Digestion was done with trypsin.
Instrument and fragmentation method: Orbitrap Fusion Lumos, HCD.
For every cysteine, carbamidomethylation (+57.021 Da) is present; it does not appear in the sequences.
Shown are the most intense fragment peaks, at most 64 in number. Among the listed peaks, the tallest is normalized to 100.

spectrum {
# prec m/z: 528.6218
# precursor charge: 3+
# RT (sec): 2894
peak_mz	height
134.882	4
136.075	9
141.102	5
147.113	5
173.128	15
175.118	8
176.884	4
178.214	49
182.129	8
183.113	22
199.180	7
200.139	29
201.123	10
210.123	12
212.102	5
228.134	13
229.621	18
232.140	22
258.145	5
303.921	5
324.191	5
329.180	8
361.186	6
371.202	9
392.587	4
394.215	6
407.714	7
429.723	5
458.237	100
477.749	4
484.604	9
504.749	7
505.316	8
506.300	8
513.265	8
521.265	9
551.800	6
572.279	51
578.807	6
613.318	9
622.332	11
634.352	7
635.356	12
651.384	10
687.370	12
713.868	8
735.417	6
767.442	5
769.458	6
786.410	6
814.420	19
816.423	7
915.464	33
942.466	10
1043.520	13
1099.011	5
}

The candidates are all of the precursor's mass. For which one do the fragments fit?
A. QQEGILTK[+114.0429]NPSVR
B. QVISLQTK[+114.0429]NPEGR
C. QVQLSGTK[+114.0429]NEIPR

Result: B, QVISLQTK[+114.0429]NPEGR. Totals of matched b and y ions: 1 for A, 13 for B and 3 for C.

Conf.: 0.99
Annotation:
173.128  int IS-CO
175.118  y1
183.113  int IS-H2O
200.139  a2
201.123  int IS
210.123  b2-H2O
212.102  int NP
228.134  b2
229.621  y4²⁺
232.140  y2
324.191  b3-NH3
329.180  int SLQ
361.186  y3
407.714  y6²⁺
458.237  y4
513.265  y8-H2O²⁺
572.279  y5
578.807  y9²⁺
613.318  y10-H2O²⁺
622.332  y10²⁺
651.384  b6-H2O
814.420  y6
915.464  y7
1043.520  y8